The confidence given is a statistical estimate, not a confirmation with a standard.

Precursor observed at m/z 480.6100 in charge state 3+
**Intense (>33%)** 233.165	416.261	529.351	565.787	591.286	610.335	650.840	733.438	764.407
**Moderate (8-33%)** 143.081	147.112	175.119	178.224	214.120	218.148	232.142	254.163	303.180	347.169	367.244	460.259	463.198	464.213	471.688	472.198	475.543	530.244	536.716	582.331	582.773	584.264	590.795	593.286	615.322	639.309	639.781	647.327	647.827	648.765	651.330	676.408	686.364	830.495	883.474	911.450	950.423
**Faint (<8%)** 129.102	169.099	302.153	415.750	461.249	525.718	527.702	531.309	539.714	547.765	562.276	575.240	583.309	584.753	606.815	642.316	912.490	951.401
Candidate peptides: {"RPINEPGFLLQR": "99%"}
Chemical formula: C65H106N20O17
Monoisotopic mass: 1438.8045 Da
Error: +2.6 ppm
Precursor neutral mass: 1438.808 Da
Order not fixed by the main ion series: R1-P2, N4-E5
Annotated peaks:
y1 +R 175.12
y2 +Q 303.18
y3 +L 416.26
y4 +L 529.35
y5 +F 676.41
y6 +G 733.44
y7 +P 830.50
y7^2+ 415.75
b2 +RP 254.16
b3 +I 367.24
b5 +NE 610.34
b7 +PG 764.41
b4-H2O^2+ 232.14
int(PGF) 302.15

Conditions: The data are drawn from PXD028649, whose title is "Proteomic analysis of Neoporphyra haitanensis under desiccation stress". The sample was obtained from Pyropia haitanensis. Recorded for this sample: material: thalli; treatment: hydrated (control). The protease here was trypsin. The instrument was Orbitrap Fusion Lumos, and the fragmentation method was HCD.